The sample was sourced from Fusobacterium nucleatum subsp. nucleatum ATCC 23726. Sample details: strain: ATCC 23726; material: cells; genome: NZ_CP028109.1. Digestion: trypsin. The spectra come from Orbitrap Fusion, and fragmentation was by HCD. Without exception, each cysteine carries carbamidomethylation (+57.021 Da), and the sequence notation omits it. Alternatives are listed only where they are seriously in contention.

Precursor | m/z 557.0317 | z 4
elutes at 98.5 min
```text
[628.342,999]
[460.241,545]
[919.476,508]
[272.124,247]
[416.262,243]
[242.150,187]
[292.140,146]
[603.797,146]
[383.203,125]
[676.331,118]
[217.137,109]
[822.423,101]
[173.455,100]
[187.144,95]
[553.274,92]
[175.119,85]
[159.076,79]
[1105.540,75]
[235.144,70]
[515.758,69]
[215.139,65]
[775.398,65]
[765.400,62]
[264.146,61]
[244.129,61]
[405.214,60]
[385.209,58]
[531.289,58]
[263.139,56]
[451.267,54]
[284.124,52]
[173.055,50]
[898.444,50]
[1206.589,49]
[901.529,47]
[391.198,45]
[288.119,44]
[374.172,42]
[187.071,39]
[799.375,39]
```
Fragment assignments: y1 (175.119); y4 (416.262); y5 (531.289); y6 (628.342); y7 (765.400); y7²⁺ (383.203); y8 (822.423); y9 (919.476); y9²⁺ (460.241); y11 (1105.540); y11²⁺ (553.274); y12 (1206.589); y12²⁺ (603.797); b2 (173.055); b3 (272.124); b4 (385.209); b6 (676.331); b7 (775.398); y10-H2O²⁺ (515.758); a3 (244.129); int. TG (159.076); int. GE (187.071); int. LT-CO (187.144); int. LT (215.139); int. YV-CO (235.144); int. IQ (242.150); int. YV (263.139); int. GEP (284.124); int. TGE (288.119); int. PGH (292.140); int. QYV (391.198); int. IQY (405.214)
Best candidate: DGVIQYVMLTGEPGHPDAVAR
Chance of being right: 99%
Alternative assignments: none
Precursor mass error: +1.4 ppm
Matched intensity: 90%
Bonds covered: 14 of 20
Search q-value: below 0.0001
Protein match: D-galactose/methyl-galactoside binding periplasmic protein MglB (mglB, D5RD12)